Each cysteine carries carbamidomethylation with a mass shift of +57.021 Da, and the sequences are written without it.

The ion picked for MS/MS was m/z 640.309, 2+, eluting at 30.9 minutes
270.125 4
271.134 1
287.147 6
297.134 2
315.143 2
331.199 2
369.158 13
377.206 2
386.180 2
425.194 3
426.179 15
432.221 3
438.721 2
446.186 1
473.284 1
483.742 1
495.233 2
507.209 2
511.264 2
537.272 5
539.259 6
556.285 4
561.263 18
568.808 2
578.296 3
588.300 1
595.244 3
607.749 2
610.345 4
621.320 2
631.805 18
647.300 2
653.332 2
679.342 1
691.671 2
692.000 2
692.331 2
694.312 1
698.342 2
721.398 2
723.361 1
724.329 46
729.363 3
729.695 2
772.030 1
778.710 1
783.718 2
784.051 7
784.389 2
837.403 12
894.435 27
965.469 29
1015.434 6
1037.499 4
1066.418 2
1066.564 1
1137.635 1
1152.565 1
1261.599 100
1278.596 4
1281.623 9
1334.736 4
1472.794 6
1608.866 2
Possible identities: {"QWAGLYEEAGR": "almost certain, 99%"}
PTMs: none | Molecular formula: C57H82N16O18 | Explained intensity: 49% | Bond coverage: 6 of 10 | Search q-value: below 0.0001 | Measured neutral mass: 1278.603 Da
Marked peaks:
287.147: a2
297.134: b2-H2O
315.143: b2
369.158: b3-NH3
386.180: b3
425.194: b4-H2O
426.179: b4-NH3
432.221: y4
438.721: y8-H2O++
539.259: b5-NH3
556.285: b5
561.263: y5
631.805: parent-NH3++
724.329: y6
837.403: y7
894.435: y8
965.469: y9

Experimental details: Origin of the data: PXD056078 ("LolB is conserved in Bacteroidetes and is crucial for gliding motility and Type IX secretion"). The sample was sourced from Flavobacterium johnsoniae. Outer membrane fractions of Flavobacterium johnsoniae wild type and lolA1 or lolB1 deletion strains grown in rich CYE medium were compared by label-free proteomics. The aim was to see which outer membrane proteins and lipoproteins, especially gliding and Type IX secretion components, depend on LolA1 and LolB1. Digest: trypsin. MS used: timsTOF Pro.